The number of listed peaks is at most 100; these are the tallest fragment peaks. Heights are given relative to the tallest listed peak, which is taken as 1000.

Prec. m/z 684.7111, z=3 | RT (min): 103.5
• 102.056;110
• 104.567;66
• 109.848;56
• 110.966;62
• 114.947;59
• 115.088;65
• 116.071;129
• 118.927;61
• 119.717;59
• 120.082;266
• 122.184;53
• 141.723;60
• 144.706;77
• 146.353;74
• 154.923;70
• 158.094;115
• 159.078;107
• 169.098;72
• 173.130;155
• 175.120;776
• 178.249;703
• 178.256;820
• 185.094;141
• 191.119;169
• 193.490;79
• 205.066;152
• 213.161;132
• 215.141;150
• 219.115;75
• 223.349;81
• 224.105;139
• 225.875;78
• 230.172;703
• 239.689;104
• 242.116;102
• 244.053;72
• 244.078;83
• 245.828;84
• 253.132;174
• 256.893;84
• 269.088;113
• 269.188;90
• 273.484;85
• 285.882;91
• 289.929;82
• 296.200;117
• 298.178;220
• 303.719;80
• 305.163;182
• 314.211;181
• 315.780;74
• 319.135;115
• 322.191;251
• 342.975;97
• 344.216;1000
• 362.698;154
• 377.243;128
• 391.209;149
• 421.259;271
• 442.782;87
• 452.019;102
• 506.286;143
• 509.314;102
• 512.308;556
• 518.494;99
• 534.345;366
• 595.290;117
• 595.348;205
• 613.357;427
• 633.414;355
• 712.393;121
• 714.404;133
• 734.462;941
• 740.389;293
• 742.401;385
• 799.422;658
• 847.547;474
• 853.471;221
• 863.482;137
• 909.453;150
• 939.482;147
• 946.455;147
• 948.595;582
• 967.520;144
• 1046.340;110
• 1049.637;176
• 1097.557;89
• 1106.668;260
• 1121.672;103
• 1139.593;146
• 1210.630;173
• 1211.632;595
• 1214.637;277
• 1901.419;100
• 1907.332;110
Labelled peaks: [(102.056, "Imm-E"), (120.082, "Imm-F"), (158.094, "y1-NH3"), (159.078, "internal-GT"), (169.098, "internal-PA"), (175.120, "y1"), (205.066, "internal-GM(ox)"), (213.161, "internal-VL"), (215.141, "internal-TL"), (230.172, "whole tag"), (296.200, "internal-LTV-H2O"), (305.163, "y2-NH3"), (314.211, "internal-LTV"), (322.191, "y2"), (344.216, "b1"), (421.259, "y3"), (512.308, "b3"), (534.345, "y4"), (595.348, "b4-H2O"), (613.357, "b4"), (633.414, "y5"), (714.404, "a5"), (734.462, "y6"), (742.401, "b5"), (799.422, "b6"), (847.547, "y7"), (939.482, "b8-CH4SO"), (946.455, "b7"), (948.595, "y8"), (1049.637, "y9"), (1106.668, "y10")]
Interpretation: (tmt)-NPATEGM(ox)GTTLTVLVFR
Certainty: 0.99
Modifications: a TMT 6/10/11-plex tag on the N-terminus and oxidation on M7 | Molecular formula: C87[13C]4H151N22[15N]O28S | Theoretical neutral mass: 2051.0924 Da | Explained intensity: 54% | Bond coverage: 15 of 16 | Source protein: Protein serine/threonine phosphatase (Dhaf_3847, B8FS75) | Position in protein: 89-105 | Protein's organism: Desulfitobacterium hafniense | Observed mass: 2051.111 Da | Order not fixed by the main ion series: P2-A3

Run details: The sample was sourced from Desulfitobacterium hafniense DCB-2. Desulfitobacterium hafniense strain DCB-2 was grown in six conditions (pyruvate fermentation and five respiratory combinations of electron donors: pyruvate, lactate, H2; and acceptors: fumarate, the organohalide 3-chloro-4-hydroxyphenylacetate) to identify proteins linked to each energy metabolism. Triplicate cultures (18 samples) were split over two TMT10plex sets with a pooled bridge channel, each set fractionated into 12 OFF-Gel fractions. Recorded for this sample: strain: DCB-2; material: cells; extract: OFF-Gel peptide fraction; fraction: 04. Protein digestion was performed with trypsin. Instrument: Orbitrap Fusion Lumos; fragmentation: HCD.